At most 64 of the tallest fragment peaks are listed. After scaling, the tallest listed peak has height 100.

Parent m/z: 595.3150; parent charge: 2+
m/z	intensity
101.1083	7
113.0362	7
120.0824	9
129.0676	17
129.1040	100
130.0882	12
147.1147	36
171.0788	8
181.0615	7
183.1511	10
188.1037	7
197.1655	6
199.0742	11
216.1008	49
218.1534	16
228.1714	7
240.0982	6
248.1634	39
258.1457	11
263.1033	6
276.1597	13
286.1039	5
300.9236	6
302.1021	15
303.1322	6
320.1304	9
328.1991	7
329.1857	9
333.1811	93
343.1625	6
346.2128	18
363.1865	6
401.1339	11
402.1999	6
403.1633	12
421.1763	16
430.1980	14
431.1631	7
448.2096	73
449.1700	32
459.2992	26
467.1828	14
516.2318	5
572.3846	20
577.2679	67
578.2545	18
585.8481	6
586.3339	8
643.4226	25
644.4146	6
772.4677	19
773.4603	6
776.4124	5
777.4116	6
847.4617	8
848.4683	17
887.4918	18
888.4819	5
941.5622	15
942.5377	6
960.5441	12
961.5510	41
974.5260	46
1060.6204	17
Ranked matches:
1. TNSDEALLQAK [secure, 99%]
Modifications: none; Formula: C49H84N14O20; Share of listed intensity explained: 38%; Bond coverage: 9 of 10; Measured neutral mass: 1188.615 Da; Residues the ladder does not order: T1-N2
Matched peaks: Imm-K = 101.11, y1-H2O = 129.10, y1-NH3 = 130.09, y1 = 147.11, a2 = 188.10, b2-NH3 = 199.07, b2 = 216.10, y2 = 218.15, b3-NH3 = 286.10, b3 = 303.13, y3-NH3 = 329.19, y3 = 346.21, b4-NH3 = 401.13, y4 = 459.30, y5 = 572.38, y6 = 643.42, y7 = 772.47, y8 = 887.49, y9 = 974.53

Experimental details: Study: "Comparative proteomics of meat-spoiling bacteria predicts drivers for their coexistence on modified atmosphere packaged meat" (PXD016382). Experimental condition: material: bacterial cells; medium: meat simulation medium; time: exponential growth phase. Peptides were produced with trypsin as the protease. Instrument used: Q Exactive HF-X. Fragmentation used: HCD.